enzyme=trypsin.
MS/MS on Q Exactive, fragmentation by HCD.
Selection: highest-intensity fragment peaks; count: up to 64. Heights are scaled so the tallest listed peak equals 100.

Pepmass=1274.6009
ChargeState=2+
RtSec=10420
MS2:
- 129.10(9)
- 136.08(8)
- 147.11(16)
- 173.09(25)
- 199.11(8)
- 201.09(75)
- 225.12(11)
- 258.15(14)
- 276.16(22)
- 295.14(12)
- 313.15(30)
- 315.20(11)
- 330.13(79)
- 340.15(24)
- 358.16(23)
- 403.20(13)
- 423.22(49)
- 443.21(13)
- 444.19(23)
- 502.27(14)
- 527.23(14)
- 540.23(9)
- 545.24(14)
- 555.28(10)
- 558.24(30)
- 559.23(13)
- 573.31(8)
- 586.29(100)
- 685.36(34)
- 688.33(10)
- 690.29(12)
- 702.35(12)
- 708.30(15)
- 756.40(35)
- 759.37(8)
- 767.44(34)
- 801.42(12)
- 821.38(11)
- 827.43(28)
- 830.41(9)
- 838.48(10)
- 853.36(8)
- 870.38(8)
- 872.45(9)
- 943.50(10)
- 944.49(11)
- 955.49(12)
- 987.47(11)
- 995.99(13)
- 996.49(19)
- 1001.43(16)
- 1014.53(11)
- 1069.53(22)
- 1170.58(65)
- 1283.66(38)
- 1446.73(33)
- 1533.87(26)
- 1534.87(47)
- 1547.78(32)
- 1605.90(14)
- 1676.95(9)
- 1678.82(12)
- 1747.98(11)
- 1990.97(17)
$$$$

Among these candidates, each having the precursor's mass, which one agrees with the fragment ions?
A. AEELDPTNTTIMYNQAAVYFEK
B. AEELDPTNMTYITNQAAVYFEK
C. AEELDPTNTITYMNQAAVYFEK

B (AEELDPTNMTYITNQAAVYFEK).

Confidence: 99%
Peak annotations: 129.10: y1-18, 136.08: Y immonium, 147.11: y1, 173.09: a2, 199.11: internal-PT, 201.09: b2, 258.15: y2-18, 276.16: y2, 295.14: internal-PTN-18, 313.15: internal-PTN, 330.13: b3, 340.15: internal-ELD-18, 358.16: internal-ELD, 423.22: y3, 443.21: b4, 444.19: internal-PTNM, 540.23: b5-18, 545.24: internal-PTNMT, 558.24: b5, 586.29: y4, 685.36: y5, 708.30: internal-PTNMTY, 756.40: y6, 827.43: y7, 853.36: b8-17, 870.38: b8, 955.49: y8, 987.47: y17-17^2+, 995.99: y17^2+, 996.49: y17^2+ isotope, 1001.43: b9, 1069.53: y9, 1170.58: y10, 1283.66: y11, 1446.73: y12, 1547.78: y13, 1678.82: y14, 1990.97: y17